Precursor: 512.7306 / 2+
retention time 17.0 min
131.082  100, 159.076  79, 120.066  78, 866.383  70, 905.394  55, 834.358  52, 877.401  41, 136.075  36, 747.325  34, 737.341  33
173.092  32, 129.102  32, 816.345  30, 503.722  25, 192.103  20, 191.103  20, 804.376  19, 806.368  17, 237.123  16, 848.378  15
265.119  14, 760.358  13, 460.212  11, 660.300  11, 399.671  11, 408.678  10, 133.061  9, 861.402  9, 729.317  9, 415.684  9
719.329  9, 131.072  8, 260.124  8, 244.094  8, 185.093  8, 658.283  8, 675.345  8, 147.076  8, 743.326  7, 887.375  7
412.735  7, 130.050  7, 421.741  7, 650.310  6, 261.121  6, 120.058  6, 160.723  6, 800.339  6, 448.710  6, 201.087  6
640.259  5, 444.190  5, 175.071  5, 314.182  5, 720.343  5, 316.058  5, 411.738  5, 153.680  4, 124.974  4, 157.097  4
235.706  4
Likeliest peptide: SAESRESSAT - very strong, 99%
Mods: none
Chemical formula: C38H65N13O20
Theoretical neutral mass: 1023.4469 Da
Protein match: Protein PRRC2B (PRRC2B, Q5JSZ5)
Observed mass: 1023.447 Da
Residues whose order the peaks leave open: S1-A2, R5-E6
Marked peaks: {"y1": 120.07, "a2": 131.08, "SS-CO internal": 147.08, "b2": 159.08, "y2-H2O": 173.09, "SS internal": 175.07, "y2": 191.10, "AE internal": 201.09, "a3": 260.12, "b8-H2O++": 408.68, "y9-H2O++": 460.21, "prec-H2O++": 503.72, "y6": 650.31, "b6": 660.30, "y7-H2O": 719.33, "b7-H2O": 729.32, "y7": 737.34, "b7": 747.33, "a8": 806.37, "b8-H2O": 816.35, "b8": 834.36, "y8-H2O": 848.38, "y8": 866.38, "a9": 877.40, "b9": 905.39}

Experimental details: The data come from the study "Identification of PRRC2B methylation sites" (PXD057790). Origin (species): Homo sapiens. Recorded for this sample: strain: HEK 293T; extract: chymotrypsin digest. Protein cleavage by chymotrypsin. Fragmentation by HCD; spectra measured on Q Exactive.